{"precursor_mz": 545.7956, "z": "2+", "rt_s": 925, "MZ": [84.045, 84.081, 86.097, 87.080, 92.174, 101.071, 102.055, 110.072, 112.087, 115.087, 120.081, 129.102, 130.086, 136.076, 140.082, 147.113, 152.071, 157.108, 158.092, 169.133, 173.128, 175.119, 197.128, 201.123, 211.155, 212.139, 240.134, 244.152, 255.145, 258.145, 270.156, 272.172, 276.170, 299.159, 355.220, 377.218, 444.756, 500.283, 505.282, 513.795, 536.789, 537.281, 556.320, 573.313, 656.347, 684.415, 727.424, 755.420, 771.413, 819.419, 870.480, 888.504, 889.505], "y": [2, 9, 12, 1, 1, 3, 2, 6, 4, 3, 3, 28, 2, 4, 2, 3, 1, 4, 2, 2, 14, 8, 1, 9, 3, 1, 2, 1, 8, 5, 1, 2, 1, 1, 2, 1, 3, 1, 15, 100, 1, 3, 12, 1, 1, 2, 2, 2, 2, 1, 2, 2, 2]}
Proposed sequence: RVGPYM[+15.9949]VPR
Confidence: 90%
PTMs: oxidation on M6
Monoisotopic mass: 1089.5753 Da
Precursor error: +1.2 ppm
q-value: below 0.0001
Organism: Aliivibrio salmonicida
Precursor neutral mass: 1089.577 Da
Peaks accounted for: 513.795 prec-CH4SO++; 175.119 y1+; 255.145 y2-NH3+; 157.108 y1-H2O+; 112.087 imm. R-NH3; 136.076 imm. Y; 537.281 prec-NH3++; 272.172 y2+; 755.420 b7-CH4SO+; 158.092 y1-NH3+; 771.413 y7-CH4SO+; 870.480 y8-CH4SO+; 656.347 b6-CH4SO+; 536.789 prec-H2O++; 573.313 b5+; 819.419 b7+
Looks chimeric with: TVGFKPAGGVR, charge 2, m/z 544.81; its peaks: 201.123 b2+; 258.145 b3+; 556.320 y6+; 684.415 y7+; 888.504 y9+

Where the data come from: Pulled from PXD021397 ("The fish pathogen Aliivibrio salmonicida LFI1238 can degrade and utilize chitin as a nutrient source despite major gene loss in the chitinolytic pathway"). The sample was taken from Aliivibrio salmonicida LFI1238. Sample conditions: strain: LFI1238; medium: minimal medium with 1% beta-chitin as sole carbon source; time: mid-exponential phase. Digestion protease: trypsin. Fragment spectra were generated by HCD and measured on Q Exactive.